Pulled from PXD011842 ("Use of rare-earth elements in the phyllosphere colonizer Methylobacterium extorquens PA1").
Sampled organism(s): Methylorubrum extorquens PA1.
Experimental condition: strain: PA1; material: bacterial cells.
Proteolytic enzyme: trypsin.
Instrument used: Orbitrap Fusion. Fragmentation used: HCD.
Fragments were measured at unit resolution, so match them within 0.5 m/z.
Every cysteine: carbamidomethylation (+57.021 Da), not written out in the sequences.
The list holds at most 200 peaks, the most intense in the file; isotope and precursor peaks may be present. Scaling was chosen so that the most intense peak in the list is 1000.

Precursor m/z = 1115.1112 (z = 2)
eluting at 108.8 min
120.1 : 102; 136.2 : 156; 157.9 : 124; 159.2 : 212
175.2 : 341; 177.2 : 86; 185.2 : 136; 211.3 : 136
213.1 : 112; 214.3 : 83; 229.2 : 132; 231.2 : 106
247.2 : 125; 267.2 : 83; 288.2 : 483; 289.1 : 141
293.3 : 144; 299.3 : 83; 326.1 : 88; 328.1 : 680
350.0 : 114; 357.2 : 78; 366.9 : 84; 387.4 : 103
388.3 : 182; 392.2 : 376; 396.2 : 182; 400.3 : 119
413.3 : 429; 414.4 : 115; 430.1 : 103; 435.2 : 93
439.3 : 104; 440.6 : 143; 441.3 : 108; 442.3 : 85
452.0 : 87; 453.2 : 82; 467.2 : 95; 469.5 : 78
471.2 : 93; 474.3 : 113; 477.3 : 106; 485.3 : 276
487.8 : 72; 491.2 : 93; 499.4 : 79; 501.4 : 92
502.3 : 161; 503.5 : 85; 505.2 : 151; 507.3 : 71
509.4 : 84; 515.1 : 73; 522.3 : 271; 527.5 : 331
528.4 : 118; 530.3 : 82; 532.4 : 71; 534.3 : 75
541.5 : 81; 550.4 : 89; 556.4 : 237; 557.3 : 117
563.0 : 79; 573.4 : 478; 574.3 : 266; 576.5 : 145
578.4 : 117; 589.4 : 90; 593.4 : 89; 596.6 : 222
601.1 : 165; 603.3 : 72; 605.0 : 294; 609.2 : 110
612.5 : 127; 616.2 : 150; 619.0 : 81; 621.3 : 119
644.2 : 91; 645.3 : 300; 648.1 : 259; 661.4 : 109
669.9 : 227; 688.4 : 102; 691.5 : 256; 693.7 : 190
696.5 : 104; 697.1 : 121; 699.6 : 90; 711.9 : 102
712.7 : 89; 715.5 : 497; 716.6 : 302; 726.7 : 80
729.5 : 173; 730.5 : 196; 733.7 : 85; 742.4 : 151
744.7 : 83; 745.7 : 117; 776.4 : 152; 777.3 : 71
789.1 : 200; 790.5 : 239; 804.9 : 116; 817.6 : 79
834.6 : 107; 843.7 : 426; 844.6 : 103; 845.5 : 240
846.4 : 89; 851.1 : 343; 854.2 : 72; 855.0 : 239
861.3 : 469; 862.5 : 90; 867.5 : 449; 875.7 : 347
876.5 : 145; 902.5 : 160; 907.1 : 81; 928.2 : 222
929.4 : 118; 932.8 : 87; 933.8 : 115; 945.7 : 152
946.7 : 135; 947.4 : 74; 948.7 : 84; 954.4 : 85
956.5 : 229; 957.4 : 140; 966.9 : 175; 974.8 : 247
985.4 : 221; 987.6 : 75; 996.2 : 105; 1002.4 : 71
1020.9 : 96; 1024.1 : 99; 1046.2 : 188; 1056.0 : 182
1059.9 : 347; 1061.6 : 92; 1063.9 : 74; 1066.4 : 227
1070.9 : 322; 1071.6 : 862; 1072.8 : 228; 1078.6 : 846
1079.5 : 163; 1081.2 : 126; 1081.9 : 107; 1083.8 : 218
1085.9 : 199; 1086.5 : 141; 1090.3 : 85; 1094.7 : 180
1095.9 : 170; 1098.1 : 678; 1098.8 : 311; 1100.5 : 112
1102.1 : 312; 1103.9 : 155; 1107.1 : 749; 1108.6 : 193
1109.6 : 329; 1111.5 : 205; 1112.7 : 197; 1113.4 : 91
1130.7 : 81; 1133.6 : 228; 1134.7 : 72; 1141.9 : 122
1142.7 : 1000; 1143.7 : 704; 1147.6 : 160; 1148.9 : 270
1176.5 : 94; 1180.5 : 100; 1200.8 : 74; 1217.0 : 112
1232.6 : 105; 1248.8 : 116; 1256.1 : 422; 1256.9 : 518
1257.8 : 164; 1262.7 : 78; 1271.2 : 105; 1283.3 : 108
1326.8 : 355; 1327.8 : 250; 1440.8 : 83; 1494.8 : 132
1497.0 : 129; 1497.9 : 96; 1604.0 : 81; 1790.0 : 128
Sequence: VIDLYEGLAIADIQAAADVLR (confidence 99%)
Modified residues: none
Calculated monoisotopic mass: 2228.2052 Da
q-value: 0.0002
From protein: Transaldolase (tal, A0AAX3WE21)
Species: Methylorubrum extorquens
Residues whose order the peaks leave open: V1-L4, Y5-G7, A9-I10, D12-I13
Peak labels:
175.2  y1
288.2  y2
387.4  y3
502.3  y4
573.4  y5
715.5  y7
843.7  y8
1071.6  y10
1142.7  y11
1326.8  y13
441.3  b4
790.5  b7
485.3  y4-NH3
556.4  y5-NH3
563.0  y11-H2O^2+
185.2  a2
956.5  b9-H2O or y9
136.2  imm. Y
557.3  y5-NH3 isotope
716.6  y7 isotope
844.6  y8 isotope
1072.8  y10 isotope
1143.7  y11 isotope
1327.8  y13 isotope